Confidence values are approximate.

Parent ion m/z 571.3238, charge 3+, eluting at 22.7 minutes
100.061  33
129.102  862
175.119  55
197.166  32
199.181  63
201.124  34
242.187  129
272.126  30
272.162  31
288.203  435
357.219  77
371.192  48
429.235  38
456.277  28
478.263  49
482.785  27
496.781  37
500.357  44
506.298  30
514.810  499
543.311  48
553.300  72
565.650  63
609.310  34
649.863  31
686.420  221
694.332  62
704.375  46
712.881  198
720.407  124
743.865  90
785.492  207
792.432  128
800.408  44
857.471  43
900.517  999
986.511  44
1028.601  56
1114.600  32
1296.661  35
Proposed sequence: KGVEALKEHGFLDIR (prob. 99%)
Modifications: none; Calculated mass: 1710.9417 Da; Error: +4.6 ppm; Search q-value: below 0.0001; Species: Methanococcus maripaludis; Order not shown by the fragments: G2-E4, A5-L6, G10-D13
Marked peaks: 288.203 is y(2); 712.881 is b(13)++; 792.432 is y(14)++; 720.407 is y(6); 565.650 is precursor-NH3+++; 175.119 is y(1); 704.375 is b(13)-NH3++; 986.511 is y(8); 857.471 is y(7); 429.235 is y(7)++; 496.781 is b(9)++; 1114.600 is y(9); 649.863 is y(11)++
Probably mixed in: IKDVDALVIR [z=2] - 242.187 is b(2); 500.357 is y(4); 686.420 is y(6); 785.492 is y(7); 900.517 is y(8)

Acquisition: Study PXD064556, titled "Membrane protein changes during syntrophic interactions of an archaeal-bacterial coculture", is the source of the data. The study covers Nitratidesulfovibrio vulgaris str. Hildenborough and Methanococcus maripaludis S2. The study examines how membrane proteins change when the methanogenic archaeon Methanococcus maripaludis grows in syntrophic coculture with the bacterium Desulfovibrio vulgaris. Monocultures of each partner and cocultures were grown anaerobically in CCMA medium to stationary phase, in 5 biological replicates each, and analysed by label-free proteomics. Conditions of this sample: treatment: monoculture; material: whole cells; medium: CCMA medium, anaerobic, 37 °C; time: stationary phase. The proteins had been digested by trypsin. Mass spectrometer Orbitrap Exploris 480, fragmentation HCD.